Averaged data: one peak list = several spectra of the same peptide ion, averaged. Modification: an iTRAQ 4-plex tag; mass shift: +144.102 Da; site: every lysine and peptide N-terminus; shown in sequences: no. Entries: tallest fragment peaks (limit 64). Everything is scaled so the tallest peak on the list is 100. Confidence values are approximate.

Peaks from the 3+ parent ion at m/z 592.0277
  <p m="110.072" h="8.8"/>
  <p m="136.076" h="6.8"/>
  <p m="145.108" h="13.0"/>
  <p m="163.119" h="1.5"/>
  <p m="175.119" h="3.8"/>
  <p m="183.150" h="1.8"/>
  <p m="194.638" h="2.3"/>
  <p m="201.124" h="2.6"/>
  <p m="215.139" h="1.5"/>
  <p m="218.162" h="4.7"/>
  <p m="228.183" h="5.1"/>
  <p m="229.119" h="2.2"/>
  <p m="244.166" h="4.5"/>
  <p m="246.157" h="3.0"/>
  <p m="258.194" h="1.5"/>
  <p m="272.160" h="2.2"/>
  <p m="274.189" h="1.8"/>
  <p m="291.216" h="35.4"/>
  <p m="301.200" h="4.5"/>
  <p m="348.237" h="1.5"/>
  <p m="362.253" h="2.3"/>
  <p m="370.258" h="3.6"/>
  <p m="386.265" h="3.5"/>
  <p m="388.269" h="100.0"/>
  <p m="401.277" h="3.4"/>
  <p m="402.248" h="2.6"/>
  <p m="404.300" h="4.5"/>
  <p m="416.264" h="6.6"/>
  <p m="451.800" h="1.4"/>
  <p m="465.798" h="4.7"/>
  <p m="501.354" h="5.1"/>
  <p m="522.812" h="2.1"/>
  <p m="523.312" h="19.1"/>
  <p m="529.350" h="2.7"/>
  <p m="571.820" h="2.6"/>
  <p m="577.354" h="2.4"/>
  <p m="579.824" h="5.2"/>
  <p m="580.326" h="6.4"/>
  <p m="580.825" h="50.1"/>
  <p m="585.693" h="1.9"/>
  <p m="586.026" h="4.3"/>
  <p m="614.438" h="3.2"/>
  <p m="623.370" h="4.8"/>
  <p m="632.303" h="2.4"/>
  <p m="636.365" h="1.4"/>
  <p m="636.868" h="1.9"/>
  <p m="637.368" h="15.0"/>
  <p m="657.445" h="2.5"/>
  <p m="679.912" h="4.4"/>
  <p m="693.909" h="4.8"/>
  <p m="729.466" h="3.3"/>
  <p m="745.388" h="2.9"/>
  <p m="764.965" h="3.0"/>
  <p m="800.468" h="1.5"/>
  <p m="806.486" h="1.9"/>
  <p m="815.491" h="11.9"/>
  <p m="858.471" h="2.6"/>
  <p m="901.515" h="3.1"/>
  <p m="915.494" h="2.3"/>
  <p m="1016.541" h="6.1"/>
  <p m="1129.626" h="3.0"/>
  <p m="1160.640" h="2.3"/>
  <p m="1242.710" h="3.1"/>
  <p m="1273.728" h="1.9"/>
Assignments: 291.22 [y1 +K], 388.27 [y2 +P], 194.64 [y2^2], 501.35 [y3 +I], 614.44 [y4 +L], 729.47 [y5 +D], 623.37 [y8^2 +KED], 679.91 [y9^2 +I], 764.97 [y11^2 +GL], 246.16 [b1 +T], 416.26 [b3 +GL], 529.35 [b4 +I], 401.28 [b5^2 +K], 465.80 [b6^2 +E], 523.31 [b7^2 +D], 1160.64 [b8 +D], 580.83 [b8^2], 1273.73 [b9 +L], 637.37 [b9^2], 693.91 [b10^2 +I], 274.19 [y1-NH3], 370.26 [y2-H2O], 571.82 [b8-H2O^2], 218.16 [a1], 586.03 [precursor-H2O^3], 201.12 [DL-CO internal], 229.12 [DL internal], 402.25 [KE internal], 632.30 [KEDD internal], 145.11 [tag ion]
Peptide matches:
* TGLIKEDDLIPK, probability 99%
Mods: only the fixed ones | Molecular formula: C72[13C]9H140N17[15N]3O23 | Intensity explained: 73% | Cleavages seen: 10 of 11 | Residues whose order the peaks leave open: G2-L3

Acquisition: Taxon: Plasmodium falciparum. Fragmentation type: HCD.